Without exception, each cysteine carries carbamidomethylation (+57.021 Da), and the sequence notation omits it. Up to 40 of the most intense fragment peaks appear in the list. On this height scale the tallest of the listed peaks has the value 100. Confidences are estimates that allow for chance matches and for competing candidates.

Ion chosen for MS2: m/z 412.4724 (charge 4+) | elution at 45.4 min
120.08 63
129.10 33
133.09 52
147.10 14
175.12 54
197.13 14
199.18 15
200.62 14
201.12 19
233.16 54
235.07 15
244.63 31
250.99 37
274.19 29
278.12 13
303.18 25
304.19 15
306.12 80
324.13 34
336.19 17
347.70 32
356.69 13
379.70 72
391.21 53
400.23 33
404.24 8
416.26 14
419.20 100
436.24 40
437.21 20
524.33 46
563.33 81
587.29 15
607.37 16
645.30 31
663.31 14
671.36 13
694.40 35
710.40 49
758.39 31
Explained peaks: y1 +R (175.12) | y2 +V (274.19) | y4 +IH (524.33) | y5 +M(ox) (671.36) | y5 2+ (336.19) | y6 +S (758.39) | y6 2+ (379.70) | y7 2+ +L (436.24) | b3 +EGH (324.13) | b4 +L (437.21) | b6 +PE (663.31) | y5-CH4SO (607.37) | y5-CH4SO 2+ (304.19) | y6-CH4SO (694.40) | y6-CH4SO 2+ (347.70) | y7-CH4SO 2+ (404.24) | b3-H2O (306.12) | b4-H2O (419.20) | b6-H2O (645.30) | int(LS) (201.12) | int(SM(ox)) (235.07)
Plausible peptides:
1. EGHLPEILSM(ox)IHVR 99%
Molecular formula: C72H119N21O21S
Share of listed intensity explained: 54%
Backbone bonds with an ion: 9 of 13
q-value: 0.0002
From protein: Cystine/glutamate transporter (SLC7A11, Q9UPY5)
Location: 348-361
Protein's organism: Homo sapiens
Neutral mass: 1645.860 Da

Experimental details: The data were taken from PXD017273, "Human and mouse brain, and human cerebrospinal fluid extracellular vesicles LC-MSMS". The study covers Homo sapiens and Mus musculus. Recorded for this sample: material: cerebrospinal fluid extracellular vesicles; extract: phosphatidylserine affinity capture (MagCapture), in-gel digestion. The digestion used trypsin. Setup: Q Exactive HF, HCD.